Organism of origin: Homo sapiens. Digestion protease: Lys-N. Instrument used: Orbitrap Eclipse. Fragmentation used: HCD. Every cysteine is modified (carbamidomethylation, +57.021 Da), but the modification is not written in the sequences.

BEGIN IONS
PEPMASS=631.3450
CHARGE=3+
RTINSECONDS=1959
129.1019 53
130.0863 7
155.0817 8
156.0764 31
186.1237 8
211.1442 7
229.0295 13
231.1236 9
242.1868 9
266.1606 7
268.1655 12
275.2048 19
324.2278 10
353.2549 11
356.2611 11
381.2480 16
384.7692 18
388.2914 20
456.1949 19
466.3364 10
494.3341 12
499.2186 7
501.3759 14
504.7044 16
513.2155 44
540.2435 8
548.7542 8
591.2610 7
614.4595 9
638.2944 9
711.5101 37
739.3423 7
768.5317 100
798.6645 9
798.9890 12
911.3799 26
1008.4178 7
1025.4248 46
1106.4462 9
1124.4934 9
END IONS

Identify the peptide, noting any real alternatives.
1) KHNEETGDNVGPLIIKK [99%]

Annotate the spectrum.
y1-H2O 129.1019
y1-NH3 130.0863
int. GP 155.0817
int. PL 211.1442
int. IK 242.1868
b2 266.1606
int. GPL 268.1655
y2 275.2048
int. PLI 324.2278
y6++ 356.2611
int. GPLI 381.2480
y7++ 384.7692
y3 388.2914
b8++ 456.1949
y4 501.3759
b9-NH3++ 504.7044
b9++ 513.2155
b11++ 591.2610
y5 614.4595
b5 638.2944
y6 711.5101
b6 739.3423
y7 768.5317
b8 911.3799
b9 1025.4248
b10 1124.4934

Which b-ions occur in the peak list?
b2, b5, b6, b8, b9, b10 and b11.

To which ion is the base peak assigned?
The identity of the m/z 768.5317 peak is y7: the last 7 residues (GPLIIKK), charge 1+.